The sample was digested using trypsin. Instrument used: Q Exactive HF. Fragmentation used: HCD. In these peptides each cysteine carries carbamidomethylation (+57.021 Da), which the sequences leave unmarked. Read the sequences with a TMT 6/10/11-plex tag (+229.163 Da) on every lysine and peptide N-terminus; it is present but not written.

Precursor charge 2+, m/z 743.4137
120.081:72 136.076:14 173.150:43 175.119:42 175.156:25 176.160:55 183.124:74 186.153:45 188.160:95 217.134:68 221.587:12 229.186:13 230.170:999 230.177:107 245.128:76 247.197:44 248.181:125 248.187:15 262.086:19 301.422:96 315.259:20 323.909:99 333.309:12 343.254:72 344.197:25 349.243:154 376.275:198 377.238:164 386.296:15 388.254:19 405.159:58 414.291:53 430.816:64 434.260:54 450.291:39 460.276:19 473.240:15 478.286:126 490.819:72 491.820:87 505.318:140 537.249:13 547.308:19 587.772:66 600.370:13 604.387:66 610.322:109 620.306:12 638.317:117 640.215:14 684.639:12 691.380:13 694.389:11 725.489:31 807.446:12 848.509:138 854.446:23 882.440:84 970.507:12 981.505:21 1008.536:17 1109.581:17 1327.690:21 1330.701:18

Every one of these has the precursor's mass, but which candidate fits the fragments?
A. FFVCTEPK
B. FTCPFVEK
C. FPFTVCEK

B, that is, FTCPFVEK. For the b and y ions, the match counts are 3 for A, 11 for B and 5 for C.

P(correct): 99%
Peak identities: 120.08 imm(F); 230.17 tag ion; 344.20 internal PFV; 349.24 a1; 376.28 y1; 377.24 b1; 405.16 internal CPF; 450.29 a2; 460.28 b2-H2O; 473.24 internal PFVE; 478.29 b2; 505.32 y2; 604.39 y3; 610.32 a3; 620.31 b3-H2O; 638.32 b3; 848.51 y5; 854.45 a5; 882.44 b5; 981.51 b6; 1008.54 y6; 1109.58 y7